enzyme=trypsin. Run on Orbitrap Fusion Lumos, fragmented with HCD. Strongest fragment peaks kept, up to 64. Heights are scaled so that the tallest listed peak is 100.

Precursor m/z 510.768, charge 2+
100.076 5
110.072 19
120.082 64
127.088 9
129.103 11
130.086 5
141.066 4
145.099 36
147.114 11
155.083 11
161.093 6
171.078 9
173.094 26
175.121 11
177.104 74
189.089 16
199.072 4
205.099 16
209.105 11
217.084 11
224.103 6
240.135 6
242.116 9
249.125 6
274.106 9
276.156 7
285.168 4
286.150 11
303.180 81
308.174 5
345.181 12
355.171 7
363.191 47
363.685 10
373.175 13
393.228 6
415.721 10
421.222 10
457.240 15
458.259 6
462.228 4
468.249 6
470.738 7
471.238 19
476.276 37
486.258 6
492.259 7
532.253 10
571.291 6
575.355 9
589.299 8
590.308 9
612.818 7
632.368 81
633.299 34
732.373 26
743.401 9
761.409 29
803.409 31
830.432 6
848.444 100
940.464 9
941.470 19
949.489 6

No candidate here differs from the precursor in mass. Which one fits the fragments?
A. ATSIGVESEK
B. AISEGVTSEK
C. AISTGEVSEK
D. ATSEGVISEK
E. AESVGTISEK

ATSEGVISEK, labeled D.

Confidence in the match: 99%
Peaks accounted for: 848.444 -> y(8), 632.368 -> y(6), 363.191 -> y(3), 476.276 -> y(4), 145.099 -> a(2), 761.409 -> y(7), 173.094 -> b(2), 189.089 -> internal TS, 373.175 -> internal SEGV, 345.181 -> y(3)-H2O, 217.084 -> internal SE, 155.083 -> b(2)-H2O, 129.103 -> y(1)-H2O, 147.114 -> y(1), 415.721 -> y(8)-H2O(2+), 743.401 -> y(7)-H2O, 274.106 -> internal SEG, 171.078 -> internal TS-H2O, 242.116 -> b(3)-H2O, 276.156 -> y(2), 949.489 -> y(9), 830.432 -> y(8)-H2O, 161.093 -> internal TS-CO, 130.086 -> y(1)-NH3, 308.174 -> y(6)-NH3(2+), 199.072 -> internal SE-H2O